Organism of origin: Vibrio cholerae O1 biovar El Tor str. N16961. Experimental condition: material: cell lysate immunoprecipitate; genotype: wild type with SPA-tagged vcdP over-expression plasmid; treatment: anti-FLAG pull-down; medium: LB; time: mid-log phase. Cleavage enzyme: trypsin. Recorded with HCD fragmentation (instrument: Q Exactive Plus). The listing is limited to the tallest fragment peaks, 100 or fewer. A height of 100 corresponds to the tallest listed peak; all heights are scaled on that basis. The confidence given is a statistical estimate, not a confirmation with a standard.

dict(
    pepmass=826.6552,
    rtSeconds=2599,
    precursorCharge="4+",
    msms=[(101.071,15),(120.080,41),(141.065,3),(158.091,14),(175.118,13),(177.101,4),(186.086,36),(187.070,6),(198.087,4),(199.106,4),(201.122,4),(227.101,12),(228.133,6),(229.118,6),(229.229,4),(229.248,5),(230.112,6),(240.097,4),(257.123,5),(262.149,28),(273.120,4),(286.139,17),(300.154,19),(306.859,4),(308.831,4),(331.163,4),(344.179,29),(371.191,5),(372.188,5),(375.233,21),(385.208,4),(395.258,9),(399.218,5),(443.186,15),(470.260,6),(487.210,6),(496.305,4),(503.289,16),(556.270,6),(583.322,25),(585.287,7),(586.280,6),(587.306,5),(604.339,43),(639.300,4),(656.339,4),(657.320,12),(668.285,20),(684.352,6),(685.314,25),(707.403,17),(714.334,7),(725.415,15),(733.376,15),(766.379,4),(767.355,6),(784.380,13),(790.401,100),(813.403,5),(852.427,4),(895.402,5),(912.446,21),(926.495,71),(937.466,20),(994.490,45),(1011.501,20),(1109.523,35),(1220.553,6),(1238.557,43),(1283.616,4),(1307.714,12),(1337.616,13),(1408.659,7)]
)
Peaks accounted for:
* 101.07 = imm. Q
* 120.08 = imm. F
* 158.09 = a(2)
* 175.12 = y(1)
* 186.09 = b(2)
* 187.07 = internal-GE
* 201.12 = internal-LS
* 228.13 = internal-VQ
* 229.12 = internal-EV
* 230.11 = internal-TQ
* 240.10 = b(3)-NH3
* 257.12 = b(3)
* 262.15 = y(2)
* 273.12 = internal-GSQ
* 286.14 = internal-DVA
* 300.15 = internal-GEL
* 371.19 = internal-AGEL
* 372.19 = internal-QVGS
* 375.23 = y(3)
* 385.21 = internal-VDVA
* 443.19 = b(5)
* 470.26 = internal-LEVQ
* 503.29 = y(4)
* 556.27 = b(6)
* 587.31 = y(5)-NH3
* 604.34 = y(5)
* 657.32 = a(7)
* 668.29 = b(7)-NH3
* 685.31 = b(7)
* 733.38 = y(6)
* 767.36 = b(8)-NH3
* 784.38 = b(8)
* 790.40 = y(7)
* 895.40 = b(9)-NH3
* 912.45 = b(9)
* 937.47 = y(8)
* 994.49 = y(9)
* 1011.50 = b(10)
* 1109.52 = y(10)
* 1220.55 = y(11)-H2O
* 1238.56 = y(11)
* 1283.62 = b(13)
* 1337.62 = y(12)
* 1408.66 = y(13)
Best candidate: NAAGELEVQVGSQVDVALDAVEDGFGETQLSR (confidence 0.99)
Mods: none
Molecular formula: C139H223N39O54
Calculated mass: 3302.5903 Da
Precursor error: +0.4 ppm
Backbone bonds with an ion: 22 of 31
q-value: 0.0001
Organism: Vibrio cholerae
Precursor neutral mass: 3302.592 Da
Stretches of unproven order: N1-A2, G4-E5, G11-Q13, V14-D19